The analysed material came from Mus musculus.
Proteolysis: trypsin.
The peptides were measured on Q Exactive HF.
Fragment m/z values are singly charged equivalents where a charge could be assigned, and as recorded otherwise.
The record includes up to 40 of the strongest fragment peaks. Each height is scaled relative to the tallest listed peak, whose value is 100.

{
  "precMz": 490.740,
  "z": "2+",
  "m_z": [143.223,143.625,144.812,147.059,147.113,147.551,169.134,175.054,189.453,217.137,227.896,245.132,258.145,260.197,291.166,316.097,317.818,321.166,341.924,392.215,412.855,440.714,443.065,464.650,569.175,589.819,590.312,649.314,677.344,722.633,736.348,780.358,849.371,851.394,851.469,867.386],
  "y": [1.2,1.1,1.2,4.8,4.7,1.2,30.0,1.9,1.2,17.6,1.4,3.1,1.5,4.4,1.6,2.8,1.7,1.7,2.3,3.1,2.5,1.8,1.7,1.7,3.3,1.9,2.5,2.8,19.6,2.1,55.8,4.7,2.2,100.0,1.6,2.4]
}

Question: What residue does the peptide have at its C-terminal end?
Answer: Lysine (K).

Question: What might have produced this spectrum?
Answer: LMSGAETSGK, probability 99%

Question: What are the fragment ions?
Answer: 147.11 -> y1; 217.14 -> a2; 245.13 -> b2; 291.17 -> y3; 392.22 -> y4; 649.31 -> y7; 736.35 -> y8; 849.37 -> y9-H2O; 867.39 -> y9

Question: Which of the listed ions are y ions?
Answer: y1, y3, y4, y7, y8 and y9.